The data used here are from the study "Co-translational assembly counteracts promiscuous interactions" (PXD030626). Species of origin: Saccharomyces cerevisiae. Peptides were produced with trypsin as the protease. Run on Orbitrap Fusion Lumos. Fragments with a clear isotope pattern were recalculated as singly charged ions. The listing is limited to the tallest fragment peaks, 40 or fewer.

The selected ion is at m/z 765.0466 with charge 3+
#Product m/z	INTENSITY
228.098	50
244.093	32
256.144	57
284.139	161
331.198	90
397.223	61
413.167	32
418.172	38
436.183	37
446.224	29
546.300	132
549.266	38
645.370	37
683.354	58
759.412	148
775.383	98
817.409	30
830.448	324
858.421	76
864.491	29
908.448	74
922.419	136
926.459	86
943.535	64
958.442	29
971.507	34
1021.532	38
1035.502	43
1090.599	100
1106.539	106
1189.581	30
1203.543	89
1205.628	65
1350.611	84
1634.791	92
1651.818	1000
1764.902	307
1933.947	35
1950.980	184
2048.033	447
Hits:
1. SSAPWLPNNVDFIANVNGISR plus a sodium ion in place of a proton (+21.982 Da), site not determined | 90%
Interpreted peaks: 1651.818 is y15; 2048.033 is y18; 830.448 is y8; 1764.902 is y16; 1950.980 is y17; 284.139 is internal PW; 759.412 is y7; 546.300 is y5; 1090.599 is y10; 1634.791 is y15-NH3; 1203.543 is b11; 1350.611 is b12; 943.535 is y9; 397.223 is internal PWL; 683.354 is y18 3+; 256.144 is internal PW-CO; 228.098 is b3-H2O; 645.370 is y6; 1933.947 is y17-NH3; 817.409 is y15-H2O 2+